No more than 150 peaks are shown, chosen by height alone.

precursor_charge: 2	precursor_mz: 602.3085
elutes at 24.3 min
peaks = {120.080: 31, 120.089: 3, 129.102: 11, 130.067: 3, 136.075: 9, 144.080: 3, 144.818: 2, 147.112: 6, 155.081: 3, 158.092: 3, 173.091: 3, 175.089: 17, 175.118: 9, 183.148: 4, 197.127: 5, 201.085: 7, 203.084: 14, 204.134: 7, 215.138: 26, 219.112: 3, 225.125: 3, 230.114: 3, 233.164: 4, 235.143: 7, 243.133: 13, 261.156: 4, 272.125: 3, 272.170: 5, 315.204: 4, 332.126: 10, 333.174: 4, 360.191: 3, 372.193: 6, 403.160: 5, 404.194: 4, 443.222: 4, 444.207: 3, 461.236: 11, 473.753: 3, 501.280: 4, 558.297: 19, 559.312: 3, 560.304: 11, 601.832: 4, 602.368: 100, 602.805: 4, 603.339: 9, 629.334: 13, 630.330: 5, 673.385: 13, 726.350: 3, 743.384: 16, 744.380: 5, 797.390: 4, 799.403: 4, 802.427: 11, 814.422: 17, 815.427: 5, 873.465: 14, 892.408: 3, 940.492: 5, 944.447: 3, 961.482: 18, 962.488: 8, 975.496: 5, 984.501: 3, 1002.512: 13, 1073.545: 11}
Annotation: 120.080 -> imm F, 158.092 -> y_1-NH3, 175.118 -> y_1, 215.138 -> a_2, 219.112 -> internal FA, 225.125 -> b_2-H2O, 230.114 -> internal TQ, 243.133 -> b_2, 272.170 -> y_2, 372.193 -> y_7^2, 404.194 -> internal FANA, 443.222 -> b_4-H2O, 461.236 -> b_4, 501.280 -> y_4, 558.297 -> y_5, 629.334 -> y_6, 726.350 -> y_7-NH3, 743.384 -> y_7, 744.380 -> y_7 M+1, 797.390 -> y_8-NH3, 814.422 -> y_8, 815.427 -> y_8 M+1, 944.447 -> y_9-NH3, 961.482 -> y_9, 962.488 -> y_9 M+1
First choice: EIFANAGTQPR 99%
PTMs: none | Theoretical neutral mass: 1202.6044 Da | Share of listed intensity explained: 39% | From protein: Connector enhancer of kinase suppressor of ras (cnk-1, G5EEW9) | Residues the ladder does not order: E1-I2, T8-Q9

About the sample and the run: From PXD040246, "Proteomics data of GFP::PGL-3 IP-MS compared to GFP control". Sampled organism(s): Caenorhabditis elegans. Sample conditions: material: embryos; treatment: heat stress (26 °C); extract: GFP-Trap immunoprecipitation. Protein digestion was performed with trypsin. For these measurements the instrument was Orbitrap Exploris 480 and fragmentation was done by HCD.